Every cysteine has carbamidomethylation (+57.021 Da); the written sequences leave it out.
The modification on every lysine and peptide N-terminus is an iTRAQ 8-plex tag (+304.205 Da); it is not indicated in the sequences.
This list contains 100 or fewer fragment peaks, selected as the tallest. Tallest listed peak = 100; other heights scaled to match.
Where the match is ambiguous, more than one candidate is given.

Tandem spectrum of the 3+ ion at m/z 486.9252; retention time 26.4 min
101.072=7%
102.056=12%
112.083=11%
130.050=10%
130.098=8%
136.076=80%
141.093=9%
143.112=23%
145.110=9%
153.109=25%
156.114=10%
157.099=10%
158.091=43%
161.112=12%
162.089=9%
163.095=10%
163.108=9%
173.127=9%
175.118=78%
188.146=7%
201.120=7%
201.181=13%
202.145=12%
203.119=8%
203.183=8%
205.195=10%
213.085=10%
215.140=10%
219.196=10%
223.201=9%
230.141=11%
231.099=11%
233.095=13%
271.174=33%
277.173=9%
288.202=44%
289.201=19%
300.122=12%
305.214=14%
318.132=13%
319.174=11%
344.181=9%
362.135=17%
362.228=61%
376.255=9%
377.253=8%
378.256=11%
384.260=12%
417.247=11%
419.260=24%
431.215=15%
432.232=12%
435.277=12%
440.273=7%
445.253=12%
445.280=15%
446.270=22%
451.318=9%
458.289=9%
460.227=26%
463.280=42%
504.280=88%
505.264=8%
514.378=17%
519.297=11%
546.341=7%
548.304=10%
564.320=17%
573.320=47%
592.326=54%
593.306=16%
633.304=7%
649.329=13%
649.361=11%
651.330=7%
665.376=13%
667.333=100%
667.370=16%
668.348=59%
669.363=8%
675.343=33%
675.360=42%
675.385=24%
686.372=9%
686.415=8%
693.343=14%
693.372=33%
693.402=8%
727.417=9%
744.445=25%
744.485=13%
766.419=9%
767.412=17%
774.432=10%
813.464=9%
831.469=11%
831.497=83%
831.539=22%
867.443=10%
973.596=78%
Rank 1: GTETVYSEIR, firm
Mods: only the fixed ones; Chemical formula: C56[13C]7H103N16[15N]O22; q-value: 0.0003; Organism: Felis catus; Observed mass: 1457.754 Da
Fragment assignments:
E immonium 102.056
Y immonium 136.076
y1-NH3 158.091
y1 175.118
y2-NH3 271.174
y2 288.202
intact tag 305.214
b1 362.228
y3 417.247
TETV internal 431.215
b2-H2O 445.280
b2 463.280
y4 504.280
a3 564.320
b3 592.326
y5-H2O 649.329
a4 665.376
y5 667.333
b4-H2O 675.360
b4 693.372
y6 766.419
b5-H2O 774.432
y7 867.443

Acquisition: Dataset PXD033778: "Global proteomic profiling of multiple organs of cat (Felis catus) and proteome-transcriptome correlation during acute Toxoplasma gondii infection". Sample from Felis catus. Conditions of this sample: time: 7 days post-infection. The digestion used trypsin. What were the spectra measured on? TripleTOF 5600.